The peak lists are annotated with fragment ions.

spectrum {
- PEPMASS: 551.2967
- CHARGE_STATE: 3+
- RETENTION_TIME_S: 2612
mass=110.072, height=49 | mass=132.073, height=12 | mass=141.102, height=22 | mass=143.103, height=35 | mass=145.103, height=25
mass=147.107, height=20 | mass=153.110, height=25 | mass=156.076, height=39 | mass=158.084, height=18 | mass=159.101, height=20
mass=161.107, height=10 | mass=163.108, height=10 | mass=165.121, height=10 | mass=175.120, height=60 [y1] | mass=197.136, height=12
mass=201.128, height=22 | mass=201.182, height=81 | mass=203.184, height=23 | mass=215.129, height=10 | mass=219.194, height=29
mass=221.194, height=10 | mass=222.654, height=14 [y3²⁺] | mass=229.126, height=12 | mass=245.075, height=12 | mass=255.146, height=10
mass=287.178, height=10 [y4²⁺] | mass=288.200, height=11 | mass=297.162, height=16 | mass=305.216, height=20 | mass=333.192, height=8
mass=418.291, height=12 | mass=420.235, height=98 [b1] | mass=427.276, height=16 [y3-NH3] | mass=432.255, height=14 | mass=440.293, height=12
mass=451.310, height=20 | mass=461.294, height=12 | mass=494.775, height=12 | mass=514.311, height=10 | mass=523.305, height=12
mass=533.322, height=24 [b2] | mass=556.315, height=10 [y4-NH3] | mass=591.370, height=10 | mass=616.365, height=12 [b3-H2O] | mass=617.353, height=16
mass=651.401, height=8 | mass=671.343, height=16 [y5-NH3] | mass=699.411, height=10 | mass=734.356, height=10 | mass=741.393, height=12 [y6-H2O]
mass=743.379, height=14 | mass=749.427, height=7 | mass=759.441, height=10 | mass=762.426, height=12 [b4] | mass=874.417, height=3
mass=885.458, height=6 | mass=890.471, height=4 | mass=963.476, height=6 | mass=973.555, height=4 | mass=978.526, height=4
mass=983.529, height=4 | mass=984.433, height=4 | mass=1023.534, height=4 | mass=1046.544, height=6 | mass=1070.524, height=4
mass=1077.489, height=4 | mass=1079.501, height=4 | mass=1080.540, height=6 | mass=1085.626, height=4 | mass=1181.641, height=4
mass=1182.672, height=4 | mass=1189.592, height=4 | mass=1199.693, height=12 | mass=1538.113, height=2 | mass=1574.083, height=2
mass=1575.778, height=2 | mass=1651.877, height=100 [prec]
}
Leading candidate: [iTRAQ8plex]-DLTQMADELRR
Certainty: 99%
Modifications: an iTRAQ 8-plex tag on the N-terminus | Chemical formula: C61[13C]7H118N21[15N]O23S | Share of listed intensity explained: 31% | Bond coverage: 6 of 10 | Organism: Homo sapiens | Observed mass: 1650.868 Da | Residues the ladder does not order: T3-Q4, M5-D7, L9-R10

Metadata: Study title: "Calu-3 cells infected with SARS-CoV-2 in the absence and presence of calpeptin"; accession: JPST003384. Organism: Homo sapiens. Sample details: strain: Calu-3; material: cells. Enzyme: trypsin. The mass spectrometer was TripleTOF 5600.